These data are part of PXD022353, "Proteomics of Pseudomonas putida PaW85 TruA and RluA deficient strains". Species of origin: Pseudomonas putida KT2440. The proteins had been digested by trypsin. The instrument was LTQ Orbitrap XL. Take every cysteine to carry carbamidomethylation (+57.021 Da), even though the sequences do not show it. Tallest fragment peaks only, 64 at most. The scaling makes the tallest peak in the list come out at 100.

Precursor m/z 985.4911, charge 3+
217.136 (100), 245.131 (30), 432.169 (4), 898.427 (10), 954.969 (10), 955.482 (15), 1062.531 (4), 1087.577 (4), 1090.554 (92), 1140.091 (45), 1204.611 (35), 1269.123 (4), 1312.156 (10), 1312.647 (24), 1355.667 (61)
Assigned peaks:
217.136  a2
245.131  b2
432.169  SSQE internal
898.427  y16++
954.969  y17++
1090.554  y20++
1140.091  y21++
1204.611  y22++
1312.156  y24++
1312.647  y24++ 13C
1355.667  y25++
Top hit: MISSQEVGTLITALGCGIGREEYNIDK - 0.90
Modifications: only the fixed ones
Mass error: -0.4 ppm
Backbone bonds with an ion: 7 of 26
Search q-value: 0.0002
Measured neutral mass: 2953.451 Da